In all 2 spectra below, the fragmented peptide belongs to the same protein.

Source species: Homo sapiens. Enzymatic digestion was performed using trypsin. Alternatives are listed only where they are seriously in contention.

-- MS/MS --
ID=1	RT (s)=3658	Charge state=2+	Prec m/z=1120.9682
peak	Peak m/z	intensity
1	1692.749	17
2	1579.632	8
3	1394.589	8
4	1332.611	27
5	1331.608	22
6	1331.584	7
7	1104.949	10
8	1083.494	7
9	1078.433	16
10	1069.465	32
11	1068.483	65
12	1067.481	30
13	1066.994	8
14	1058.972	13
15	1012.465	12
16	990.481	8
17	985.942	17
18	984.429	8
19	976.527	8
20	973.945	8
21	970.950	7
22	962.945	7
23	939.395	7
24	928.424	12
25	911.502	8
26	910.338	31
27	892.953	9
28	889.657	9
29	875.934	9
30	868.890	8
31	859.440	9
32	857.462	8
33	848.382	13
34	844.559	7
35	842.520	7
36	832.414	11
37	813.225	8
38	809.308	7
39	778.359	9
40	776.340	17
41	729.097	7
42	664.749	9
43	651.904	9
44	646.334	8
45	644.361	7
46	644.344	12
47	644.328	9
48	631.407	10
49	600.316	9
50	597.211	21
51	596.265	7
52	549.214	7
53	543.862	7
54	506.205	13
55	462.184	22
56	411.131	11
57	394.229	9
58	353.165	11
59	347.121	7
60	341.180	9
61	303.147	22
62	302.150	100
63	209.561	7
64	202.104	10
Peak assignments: y2 (302.15) | b7 (910.34) | y12 isotope (1332.61) | y3 (462.18) | y12 (1331.61) | b4 (597.21) | b15 (1692.75) | y6 (776.34) | b9 (1078.43) | b3 (411.13) | b12 (1394.59) | b14 (1579.63) | y4 (549.21) | internal PDTPAN (596.27) | b6 (809.31)
Proposed peptide: YSC[Carbamidomethyl]WPDTPANTTANISC[Carbamidomethyl]PW
Probability: 99%

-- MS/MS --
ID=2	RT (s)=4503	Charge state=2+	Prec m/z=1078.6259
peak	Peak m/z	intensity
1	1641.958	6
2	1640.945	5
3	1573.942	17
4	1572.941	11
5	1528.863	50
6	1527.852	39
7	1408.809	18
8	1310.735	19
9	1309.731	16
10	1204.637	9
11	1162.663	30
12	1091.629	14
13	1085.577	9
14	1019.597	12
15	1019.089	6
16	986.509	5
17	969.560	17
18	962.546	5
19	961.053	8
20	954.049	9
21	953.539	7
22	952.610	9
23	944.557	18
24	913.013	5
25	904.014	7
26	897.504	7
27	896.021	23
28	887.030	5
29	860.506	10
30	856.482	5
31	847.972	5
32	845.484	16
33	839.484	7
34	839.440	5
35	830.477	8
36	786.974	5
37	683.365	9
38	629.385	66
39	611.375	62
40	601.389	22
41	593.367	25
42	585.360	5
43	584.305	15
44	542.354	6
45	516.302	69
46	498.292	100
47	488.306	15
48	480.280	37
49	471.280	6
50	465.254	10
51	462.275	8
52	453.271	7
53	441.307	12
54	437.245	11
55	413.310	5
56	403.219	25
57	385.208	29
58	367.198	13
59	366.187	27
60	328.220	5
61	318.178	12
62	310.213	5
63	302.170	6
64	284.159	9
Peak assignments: b5-H2O (498.29) | b5 (516.30) | b6 (629.39) | b6-H2O (611.38) | y14 isotope (1528.86) | y14 (1527.85) | b4-H2O (385.21) | b4 (403.22) | b17++ (896.02) | a6 (601.39) | b18++ (969.56) | b15 isotope (1573.94) | a5 (488.31) | y5 (584.31) | b19++ isotope (1019.60) | internal LTLI (441.31) | b15 (1572.94) | y4 (437.25) | b16++ (860.51) | b9 (952.61) | y6 (683.37) | y11 (1204.64) | b3-H2O (284.16) | y15 isotope (1641.96) | b3 (302.17) | b19++ (1019.09) | internal LTL-H2O (310.21) | b15++ (786.97) | internal LTL (328.22) | y15 (1640.95) | b17-H2O++ (887.03)
Proposed peptide: STLTLIPLLGVHEVVFAFVT
Probability: 99%

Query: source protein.
Glucagon receptor (GCGR, P47871).

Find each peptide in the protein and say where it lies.
YSCWPDTPANTTANISCPW (65-83), STLTLIPLLGVHEVVFAFVT (350-369).

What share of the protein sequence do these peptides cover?
That is 39 of 477 residues, so 8%.